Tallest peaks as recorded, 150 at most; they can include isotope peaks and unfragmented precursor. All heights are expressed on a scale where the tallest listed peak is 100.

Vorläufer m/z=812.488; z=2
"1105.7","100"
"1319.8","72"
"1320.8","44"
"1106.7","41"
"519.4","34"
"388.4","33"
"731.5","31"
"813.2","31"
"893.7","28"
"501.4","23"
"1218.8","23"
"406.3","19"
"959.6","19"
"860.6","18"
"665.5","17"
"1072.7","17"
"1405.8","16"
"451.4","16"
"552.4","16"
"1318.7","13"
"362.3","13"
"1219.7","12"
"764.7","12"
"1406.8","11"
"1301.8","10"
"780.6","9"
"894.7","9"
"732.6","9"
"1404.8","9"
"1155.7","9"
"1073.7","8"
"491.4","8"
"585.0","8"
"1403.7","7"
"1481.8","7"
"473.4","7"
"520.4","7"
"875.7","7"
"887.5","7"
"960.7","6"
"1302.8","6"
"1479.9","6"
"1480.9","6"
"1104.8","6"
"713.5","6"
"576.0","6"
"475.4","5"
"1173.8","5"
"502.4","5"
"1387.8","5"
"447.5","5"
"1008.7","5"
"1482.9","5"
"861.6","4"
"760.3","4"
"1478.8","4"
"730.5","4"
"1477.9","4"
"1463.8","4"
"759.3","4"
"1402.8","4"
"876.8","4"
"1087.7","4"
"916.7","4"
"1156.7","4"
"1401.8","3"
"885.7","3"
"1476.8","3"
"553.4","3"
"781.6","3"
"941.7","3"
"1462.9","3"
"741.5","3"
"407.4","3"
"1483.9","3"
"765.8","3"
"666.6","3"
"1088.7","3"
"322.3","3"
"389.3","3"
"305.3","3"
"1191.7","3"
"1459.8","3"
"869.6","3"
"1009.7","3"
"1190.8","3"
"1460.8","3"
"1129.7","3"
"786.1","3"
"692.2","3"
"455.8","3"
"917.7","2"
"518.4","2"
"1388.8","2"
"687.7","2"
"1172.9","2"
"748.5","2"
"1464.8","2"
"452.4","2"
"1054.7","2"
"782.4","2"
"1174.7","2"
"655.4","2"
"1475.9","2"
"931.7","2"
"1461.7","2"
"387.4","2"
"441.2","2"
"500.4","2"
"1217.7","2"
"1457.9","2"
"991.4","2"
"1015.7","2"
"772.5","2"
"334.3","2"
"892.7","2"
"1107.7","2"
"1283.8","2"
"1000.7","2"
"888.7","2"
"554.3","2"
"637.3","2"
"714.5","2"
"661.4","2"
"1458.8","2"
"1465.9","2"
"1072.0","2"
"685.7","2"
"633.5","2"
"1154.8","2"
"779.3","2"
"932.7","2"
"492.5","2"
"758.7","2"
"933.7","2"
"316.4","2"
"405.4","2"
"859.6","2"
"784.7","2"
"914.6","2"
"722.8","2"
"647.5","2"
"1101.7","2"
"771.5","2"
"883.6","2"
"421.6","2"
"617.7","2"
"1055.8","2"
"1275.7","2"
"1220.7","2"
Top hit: [iTRAQ8plex]-TLPDEVLTK[iTRAQ8plex]
Confidence: very high, 99%
PTMs: an iTRAQ 8-plex tag on the N-terminus and an iTRAQ 8-plex tag on K9
Calculated mass: 1622.9704 Da
Explained intensity: 50%
Bond coverage: 8 of 8
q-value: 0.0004
Source protein: Apoptosis inhibitor 5 (Api5, B1WC49)
Order taken from the database: none
Fragment matches: 406.3 [b1+] | 407.4 [b1+ isotope] | 451.4 [y1+] | 452.4 [y1+ isotope] | 491.4 [a2+] | 501.4 [b2-H2O+] | 502.4 [b2-H2O+ isotope] | 519.4 [b2+] | 520.4 [b2+ isotope] | 552.4 [y2+] | 665.5 [y3+] | 666.6 [y3+ isotope] | 713.5 [b4-H2O+] | 714.5 [b4-H2O+ isotope] | 731.5 [b4+] | 732.6 [b4+ isotope] | 764.7 [y4+] | 765.8 [y4+ isotope] | 860.6 [b5+] | 861.6 [b5+ isotope] | 875.7 [y5-H2O+] | 876.8 [y5-H2O+ isotope] | 893.7 [y5+] | 894.7 [y5+ isotope] | 959.6 [b6+] | 960.7 [b6+ isotope] | 1008.7 [y6+] | 1009.7 [y6+ isotope] | 1054.7 [b7-H2O+] | 1055.8 [b7-H2O+ isotope] | 1072.7 [b7+] | 1073.7 [b7+ isotope] | 1087.7 [y7-H2O+] | 1105.7 [y7+] | 1106.7 [y7+ isotope] | 1155.7 [b8-H2O+] | 1156.7 [b8-H2O+ isotope] | 1173.8 [b8+] | 1174.7 [b8+ isotope] | 1218.8 [y8+] | 1219.7 [y8+ isotope]

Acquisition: The sample originates from Rattus rattus. The sample: material: INS-1E insulinoma cells; strain: INS-1E. Digestion enzyme: trypsin. Recorded with CID fragmentation (instrument: LTQ Orbitrap Velos). MS2 resolution: low (0.5 m/z tolerance).